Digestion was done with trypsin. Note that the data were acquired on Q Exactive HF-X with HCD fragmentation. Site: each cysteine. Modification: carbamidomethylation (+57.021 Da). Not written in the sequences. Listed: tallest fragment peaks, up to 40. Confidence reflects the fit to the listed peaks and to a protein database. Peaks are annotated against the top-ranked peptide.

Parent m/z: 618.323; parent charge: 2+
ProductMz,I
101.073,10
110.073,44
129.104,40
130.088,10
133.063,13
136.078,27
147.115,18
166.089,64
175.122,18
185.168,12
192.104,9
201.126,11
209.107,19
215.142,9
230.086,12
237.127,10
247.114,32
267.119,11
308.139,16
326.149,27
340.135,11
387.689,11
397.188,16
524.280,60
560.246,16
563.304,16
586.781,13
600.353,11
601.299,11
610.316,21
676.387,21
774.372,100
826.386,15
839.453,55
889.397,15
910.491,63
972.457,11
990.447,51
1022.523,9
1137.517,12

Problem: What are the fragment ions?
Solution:
* 110.073 = Imm-H
* 136.078 = Imm-Y
* 175.122 = y1
* 308.139 = b3-H2O
* 326.149 = b3
* 397.188 = b4
* 524.280 = y9++
* 563.304 = y5
* 676.387 = y6
* 839.453 = y7
* 910.491 = y8

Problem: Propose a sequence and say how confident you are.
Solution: TSHAYLFSGPR
Confidence: very high, 99%
Runners-up: none

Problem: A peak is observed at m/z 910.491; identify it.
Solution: That peak, m/z 910.491, is y8: the last 8 residues (AYLFSGPR), charge 1+.